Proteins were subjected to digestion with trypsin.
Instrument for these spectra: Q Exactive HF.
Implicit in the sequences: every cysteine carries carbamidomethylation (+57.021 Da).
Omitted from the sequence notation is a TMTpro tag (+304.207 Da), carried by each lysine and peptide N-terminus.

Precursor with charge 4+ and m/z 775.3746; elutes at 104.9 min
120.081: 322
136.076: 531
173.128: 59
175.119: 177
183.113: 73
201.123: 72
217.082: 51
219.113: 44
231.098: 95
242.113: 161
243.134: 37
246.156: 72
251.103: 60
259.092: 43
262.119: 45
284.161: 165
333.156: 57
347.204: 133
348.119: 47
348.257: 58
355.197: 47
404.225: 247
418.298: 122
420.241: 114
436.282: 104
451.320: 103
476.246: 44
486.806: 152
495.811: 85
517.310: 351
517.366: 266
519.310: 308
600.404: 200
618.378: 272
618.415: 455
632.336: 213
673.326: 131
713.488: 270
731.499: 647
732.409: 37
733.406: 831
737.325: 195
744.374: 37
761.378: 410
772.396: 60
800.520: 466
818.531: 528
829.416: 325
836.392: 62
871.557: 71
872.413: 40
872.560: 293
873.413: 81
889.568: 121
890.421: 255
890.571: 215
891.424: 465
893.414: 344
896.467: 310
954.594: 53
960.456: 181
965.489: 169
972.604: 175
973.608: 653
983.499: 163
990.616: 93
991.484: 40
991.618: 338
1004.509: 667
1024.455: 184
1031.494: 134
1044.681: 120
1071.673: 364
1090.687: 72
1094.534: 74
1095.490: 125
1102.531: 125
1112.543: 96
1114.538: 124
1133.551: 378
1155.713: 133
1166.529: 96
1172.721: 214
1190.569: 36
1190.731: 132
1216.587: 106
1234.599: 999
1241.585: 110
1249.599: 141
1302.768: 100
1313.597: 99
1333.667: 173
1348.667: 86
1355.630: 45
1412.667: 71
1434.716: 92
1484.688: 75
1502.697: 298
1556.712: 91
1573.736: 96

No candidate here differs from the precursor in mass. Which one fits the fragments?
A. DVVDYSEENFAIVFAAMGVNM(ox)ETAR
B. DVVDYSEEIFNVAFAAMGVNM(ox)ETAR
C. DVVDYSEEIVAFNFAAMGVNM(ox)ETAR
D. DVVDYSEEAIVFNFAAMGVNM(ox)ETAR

The answer is A, DVVDYSEENFAIVFAAMGVNM(ox)ETAR. Matched b and y ions per candidate: 23 for A, 19 for B, 19 for C and 19 for D.

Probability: 0.99
Assignments:
* 733.406 = b4+
* 136.076 = immonium Y
* 893.414 = y8+
* 829.416 = y8-CH4SO+
* 120.081 = immonium F
* 896.467 = b5+
* 519.310 = b2+
* 1502.697 = b10+
* 618.378 = b3+
* 737.325 = y6+
* 1024.455 = y9+
* 960.456 = y9-CH4SO+
* 175.119 = y1+
* 965.489 = b6-H2O+
* 983.499 = b6+
* 1249.599 = y12-CH4SO+
* 1031.494 = y10-CH4SO+
* 347.204 = y3+
* 673.326 = y6-CH4SO+
* 1102.531 = y11-CH4SO+
* 1095.490 = y10+
* 420.241 = b1+
* 1241.585 = b8+
* 1313.597 = y12+
* 1166.529 = y11+
* 1112.543 = b7+
* 1573.736 = b11+
* 1556.712 = b11-NH3+
* 1348.667 = y13-CH4SO+
* 1484.688 = b10-H2O+
* 1094.534 = b7-H2O+
* 246.156 = y2+
* 1412.667 = y13+
* 836.392 = y7+
* 772.396 = y7-CH4SO+
* 333.156 = int. NFA
* 1355.630 = b9+
* 476.246 = y4+
Looks chimeric with: LVTLSATVTELEEDLGTAR, 3+, precursor 774.76. Ions: y4+ 404.225, y5+ 517.310, b2+ 517.366, b3+ 618.415, y6+ 632.336, b4+ 731.499, y7+ 761.378, b5+ 818.531, b6+ 889.568, y8+ 890.421, b7+ 990.616, b9+ 1190.731